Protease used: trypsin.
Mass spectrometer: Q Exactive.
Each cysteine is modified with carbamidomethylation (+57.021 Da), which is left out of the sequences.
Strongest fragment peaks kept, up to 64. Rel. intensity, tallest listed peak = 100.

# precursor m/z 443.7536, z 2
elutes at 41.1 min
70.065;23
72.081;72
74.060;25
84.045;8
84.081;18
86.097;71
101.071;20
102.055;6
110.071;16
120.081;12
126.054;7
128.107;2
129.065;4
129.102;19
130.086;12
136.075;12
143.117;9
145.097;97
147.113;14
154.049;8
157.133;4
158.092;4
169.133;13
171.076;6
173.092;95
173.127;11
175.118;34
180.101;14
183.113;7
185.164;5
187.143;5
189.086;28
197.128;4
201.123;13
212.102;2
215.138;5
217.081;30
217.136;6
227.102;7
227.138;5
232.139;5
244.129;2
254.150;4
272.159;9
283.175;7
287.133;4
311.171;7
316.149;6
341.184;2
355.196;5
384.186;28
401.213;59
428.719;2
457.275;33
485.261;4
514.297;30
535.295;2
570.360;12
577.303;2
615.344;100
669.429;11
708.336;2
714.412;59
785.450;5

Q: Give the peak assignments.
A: y1 (175.118), y3 (401.213), y4 (514.297), y5 (615.344), y6 (714.412), y7 (785.450), b2 (173.092), b3 (272.159), y1-NH3 (158.092), y2-NH3 (287.133), y3-NH3 (384.186), b3-H2O (254.150), b4-H2O (355.196), a1 (74.060), a2 (145.097), VT-CO internal (173.127), VT-H2O internal (183.113), TI-CO internal (187.143), TI-H2O internal (197.128), VT internal (201.123), TI internal (215.138), PE internal (227.102), imm(P) (70.065), imm(V) (72.081), imm(E-H2O) (84.045), imm(L/I) (86.097), imm(E) (102.055)

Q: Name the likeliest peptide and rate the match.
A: TAVTIPER 0.99

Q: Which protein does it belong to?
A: PURA (MEDL_16308, A0A8S3R1H8), residues 240 to 247; number of other genes with the same peptide: 1.

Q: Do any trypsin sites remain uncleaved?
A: The peptide contains none.

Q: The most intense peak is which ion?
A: The peak at m/z 615.344 belongs to y5, i.e. the last 5 residues (TIPER), charge 1+.

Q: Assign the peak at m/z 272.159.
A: That's b3 at m/z 272.159, in other words the first 3 residues (TAV), charge 1+.